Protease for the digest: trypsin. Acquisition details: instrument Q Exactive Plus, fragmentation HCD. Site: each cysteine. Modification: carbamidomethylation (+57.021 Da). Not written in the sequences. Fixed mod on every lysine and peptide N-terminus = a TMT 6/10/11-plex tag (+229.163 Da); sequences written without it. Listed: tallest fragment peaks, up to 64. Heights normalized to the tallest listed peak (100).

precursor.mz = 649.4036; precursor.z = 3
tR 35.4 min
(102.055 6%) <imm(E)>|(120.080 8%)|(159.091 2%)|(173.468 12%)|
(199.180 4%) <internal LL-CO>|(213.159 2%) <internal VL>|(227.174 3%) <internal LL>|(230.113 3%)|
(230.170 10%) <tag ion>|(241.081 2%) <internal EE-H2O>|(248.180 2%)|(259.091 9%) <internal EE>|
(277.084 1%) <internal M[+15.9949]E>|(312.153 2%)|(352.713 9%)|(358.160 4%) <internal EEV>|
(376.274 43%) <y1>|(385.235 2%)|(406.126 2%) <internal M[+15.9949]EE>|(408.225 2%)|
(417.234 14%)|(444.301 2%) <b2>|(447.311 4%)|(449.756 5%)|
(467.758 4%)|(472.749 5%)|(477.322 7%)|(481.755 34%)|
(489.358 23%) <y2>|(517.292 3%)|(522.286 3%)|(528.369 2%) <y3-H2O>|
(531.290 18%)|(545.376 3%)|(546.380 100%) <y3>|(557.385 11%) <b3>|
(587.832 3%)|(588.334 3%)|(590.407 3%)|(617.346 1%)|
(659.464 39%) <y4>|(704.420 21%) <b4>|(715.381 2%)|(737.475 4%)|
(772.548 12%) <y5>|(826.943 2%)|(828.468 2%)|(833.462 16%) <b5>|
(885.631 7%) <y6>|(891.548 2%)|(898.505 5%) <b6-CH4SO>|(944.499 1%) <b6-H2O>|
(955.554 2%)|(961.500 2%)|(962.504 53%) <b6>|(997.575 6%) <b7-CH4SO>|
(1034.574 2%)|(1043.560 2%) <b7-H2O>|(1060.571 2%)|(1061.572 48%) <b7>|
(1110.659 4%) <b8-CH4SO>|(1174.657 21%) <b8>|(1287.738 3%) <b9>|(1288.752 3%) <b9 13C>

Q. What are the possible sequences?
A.
1) LTLM[+15.9949]EEVLLLGLK, 99%

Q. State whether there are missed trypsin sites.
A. The peptide contains none.